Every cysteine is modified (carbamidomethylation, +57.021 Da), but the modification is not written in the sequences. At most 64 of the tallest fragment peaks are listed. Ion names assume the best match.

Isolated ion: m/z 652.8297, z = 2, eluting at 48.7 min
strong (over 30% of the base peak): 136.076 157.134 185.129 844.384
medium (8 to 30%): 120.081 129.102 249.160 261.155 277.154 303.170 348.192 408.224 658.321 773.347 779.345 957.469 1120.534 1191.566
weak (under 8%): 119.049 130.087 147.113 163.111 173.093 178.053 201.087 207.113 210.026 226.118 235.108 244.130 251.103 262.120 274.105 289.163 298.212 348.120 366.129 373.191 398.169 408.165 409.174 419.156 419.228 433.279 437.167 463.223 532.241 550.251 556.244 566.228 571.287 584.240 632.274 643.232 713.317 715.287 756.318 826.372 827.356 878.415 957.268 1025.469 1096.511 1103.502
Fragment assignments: 147.113 y_1; 261.155 y_2; 408.224 y_3; 571.287 y_4; 658.321 y_5; 773.347 y_6; 844.384 y_7; 957.469 y_8; 1120.534 y_9; 1191.566 y_10; 185.129 b_2; 348.192 b_3; 129.102 y_1-H2O; 130.087 y_1-NH3; 244.130 y_2-NH3; 756.318 y_6-NH3; 826.372 y_7-H2O; 827.356 y_7-NH3; 1103.502 y_9-NH3; 157.134 a_2; 207.113 int. AY-CO; 235.108 int. AY; 249.160 int. YL-CO; 251.103 int. SY; 262.120 int. FN; 274.105 int. ADS; 277.154 int. YL; 348.120 int. DSY-H2O; 366.129 int. DSY; 398.169 int. SYF; 419.228 int. AYLA; 437.167 int. ADSY; 120.081 immonium F; 136.076 immonium Y
Shortlist:
* IAYLADSYFNK (prob. 99%)
PTMs: none
Calculated monoisotopic mass: 1303.6449 Da
Share of listed intensity explained: 84%
Bonds covered: 10 of 10
Neutral mass: 1303.645 Da
Probably co-isolated: AEDQGDVM[+15.9949]AFVFNNDNR (3+), giving 201.087 b_2; 289.163 y_2; 632.274 y_5; 715.287 b_7; 779.345 y_6; 878.415 y_7; 1096.511 y_9

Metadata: The digesting enzyme was trypsin. Mass spectrometer: Q Exactive. Fragmentation method: HCD.